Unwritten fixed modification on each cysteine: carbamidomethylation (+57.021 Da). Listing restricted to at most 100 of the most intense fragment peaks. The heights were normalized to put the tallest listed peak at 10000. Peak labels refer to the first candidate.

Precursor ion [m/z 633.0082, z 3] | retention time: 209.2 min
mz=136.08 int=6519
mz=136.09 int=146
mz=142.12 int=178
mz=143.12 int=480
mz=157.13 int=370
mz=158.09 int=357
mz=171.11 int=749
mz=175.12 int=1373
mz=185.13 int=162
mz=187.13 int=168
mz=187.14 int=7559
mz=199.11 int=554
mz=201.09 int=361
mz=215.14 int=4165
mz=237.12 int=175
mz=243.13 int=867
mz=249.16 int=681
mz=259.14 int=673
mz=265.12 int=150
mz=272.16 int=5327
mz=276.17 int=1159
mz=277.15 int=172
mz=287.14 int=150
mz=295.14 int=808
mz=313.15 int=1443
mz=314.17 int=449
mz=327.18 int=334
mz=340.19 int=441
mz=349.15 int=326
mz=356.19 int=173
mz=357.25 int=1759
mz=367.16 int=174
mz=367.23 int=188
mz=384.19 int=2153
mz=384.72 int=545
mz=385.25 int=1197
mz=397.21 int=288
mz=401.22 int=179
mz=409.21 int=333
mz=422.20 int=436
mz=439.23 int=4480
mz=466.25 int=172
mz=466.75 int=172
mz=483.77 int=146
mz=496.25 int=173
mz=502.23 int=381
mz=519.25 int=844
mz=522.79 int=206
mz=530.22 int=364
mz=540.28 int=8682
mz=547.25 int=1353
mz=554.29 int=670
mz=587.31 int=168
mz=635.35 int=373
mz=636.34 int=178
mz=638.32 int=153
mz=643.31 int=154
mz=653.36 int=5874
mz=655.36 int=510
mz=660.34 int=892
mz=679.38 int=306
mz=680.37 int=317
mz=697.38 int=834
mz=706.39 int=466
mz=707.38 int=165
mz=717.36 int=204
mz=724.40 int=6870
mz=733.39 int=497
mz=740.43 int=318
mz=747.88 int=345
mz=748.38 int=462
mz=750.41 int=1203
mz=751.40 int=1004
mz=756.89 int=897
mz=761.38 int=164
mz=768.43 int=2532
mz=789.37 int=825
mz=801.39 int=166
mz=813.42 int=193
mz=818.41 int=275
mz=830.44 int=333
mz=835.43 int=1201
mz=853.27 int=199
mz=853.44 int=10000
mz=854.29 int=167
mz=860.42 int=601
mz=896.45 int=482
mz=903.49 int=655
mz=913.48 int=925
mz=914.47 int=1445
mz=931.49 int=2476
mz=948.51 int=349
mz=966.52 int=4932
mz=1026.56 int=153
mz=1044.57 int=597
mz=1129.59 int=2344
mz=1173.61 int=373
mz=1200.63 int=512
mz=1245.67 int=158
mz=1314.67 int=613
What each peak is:
* 175.12 = y1 +R
* 276.17 = y2 +T
* 439.23 = y3 +Y
* 540.28 = y4 +T
* 653.36 = y5 +L
* 327.18 = y5++
* 724.40 = y6 +A
* 853.44 = y7 +E
* 966.52 = y8 +I
* 483.77 = y8++
* 1129.59 = y9 +Y
* 1200.63 = y10 +A
* 1314.67 = y11 +N
* 756.89 = y13++ +PT
* 813.42 = y14++ +L
* 215.14 = b2 +TL
* 272.16 = b3 +G
* 385.25 = b4 +L
* 697.38 = b7 +PTN
* 768.43 = b8 +A
* 931.49 = b9 +Y
* 1044.57 = b10 +I
* 1173.61 = b11 +E
* 158.09 = y1-NH3
* 259.14 = y2-NH3
* 422.20 = y3-NH3
* 635.35 = y5-H2O
* 636.34 = y5-NH3
* 706.39 = y6-H2O
* 707.38 = y6-NH3
* 835.43 = y7-H2O
* 948.51 = y8-H2O
* 747.88 = y13-H2O++
* 748.38 = y13-NH3++
* 367.23 = b4-H2O
* 679.38 = b7-H2O
* 750.41 = b8-H2O
* 751.40 = b8-NH3
* 913.48 = b9-H2O
* 914.47 = b9-NH3
* 1026.56 = b10-H2O
* 187.14 = a2
* 357.25 = a4
* 740.43 = a8
* 903.49 = a9
* 143.12 = int(LG-CO)
* 157.13 = int(AL-CO)
* 171.11 = int(LG)
* 185.13 = int(AL)
* 199.11 = int(PT)
* 201.09 = int(EA)
* 237.12 = int(TY-CO)
* 243.13 = int(IE)
* 249.16 = int(YI-CO)
* 265.12 = int(TY)
* 277.15 = int(YI)
* 287.14 = int(TNA)
* 295.14 = int(PTN-H2O)
* 313.15 = int(PTN)
* 314.17 = int(IEA)
* 349.15 = int(NAY)
* 384.19 = int(PTNA)
* 547.25 = int(PTNAY)
* 660.34 = int(PTNAYI)
* 136.08 = imm. Y
Suggested sequence: TLGLPTNAYIEALTYTR, secure
Formula: C86H137N21O27
Calculated monoisotopic mass: 1895.9993 Da
Mass error: +1.8 ppm
Intensity explained: 91%
Cleavages seen: 14 of 16
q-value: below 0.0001

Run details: Conditions of this sample: organism: Synechococcus; treatment: cyanophage infection. Protein digestion was performed with trypsin. Note that the data were acquired on Q Exactive with HCD fragmentation.